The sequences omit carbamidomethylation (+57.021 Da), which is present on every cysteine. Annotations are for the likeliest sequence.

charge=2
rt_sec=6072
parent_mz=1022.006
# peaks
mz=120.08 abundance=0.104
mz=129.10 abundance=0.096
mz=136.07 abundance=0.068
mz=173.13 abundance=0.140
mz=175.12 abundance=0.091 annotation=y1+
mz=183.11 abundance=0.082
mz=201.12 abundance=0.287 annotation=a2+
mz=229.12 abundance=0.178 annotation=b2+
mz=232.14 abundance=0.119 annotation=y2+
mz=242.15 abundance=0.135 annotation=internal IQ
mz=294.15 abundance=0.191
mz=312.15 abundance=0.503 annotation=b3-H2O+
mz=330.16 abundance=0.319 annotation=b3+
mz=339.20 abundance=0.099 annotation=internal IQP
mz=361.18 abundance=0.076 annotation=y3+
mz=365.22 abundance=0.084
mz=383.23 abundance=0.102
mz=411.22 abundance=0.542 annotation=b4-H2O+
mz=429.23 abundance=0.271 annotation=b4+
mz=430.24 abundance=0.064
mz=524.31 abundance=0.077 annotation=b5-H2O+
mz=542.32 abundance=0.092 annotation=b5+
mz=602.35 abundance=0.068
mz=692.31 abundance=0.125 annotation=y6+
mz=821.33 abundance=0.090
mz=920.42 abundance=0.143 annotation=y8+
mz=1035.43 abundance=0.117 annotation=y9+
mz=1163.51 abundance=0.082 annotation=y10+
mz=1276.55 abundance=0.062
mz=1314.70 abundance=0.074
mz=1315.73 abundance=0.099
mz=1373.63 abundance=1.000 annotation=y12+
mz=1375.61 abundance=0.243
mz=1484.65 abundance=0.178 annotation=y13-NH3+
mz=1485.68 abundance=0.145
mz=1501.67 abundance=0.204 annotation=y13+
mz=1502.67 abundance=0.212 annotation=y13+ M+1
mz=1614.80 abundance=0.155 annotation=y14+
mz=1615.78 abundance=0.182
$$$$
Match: EVTVIQPLQDVEAMEEGR (near certain)
Molecular formula: C86H143N23O32S
Bond coverage: 12 of 17
Protein: Obscurin, cytoskeletal calmodulin and titin-interacting RhoGEF (Obscn, A0A0G2JUP3)
Protein positions: 2922-2939
Residues the ladder does not order: E1-V2, P7-L8, V11-E12, A13-E15

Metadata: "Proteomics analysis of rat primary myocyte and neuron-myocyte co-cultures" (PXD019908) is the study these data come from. The sample material stems from Rattus norvegicus. Proteins were subjected to digestion with trypsin. Spectrometer: Q Exactive.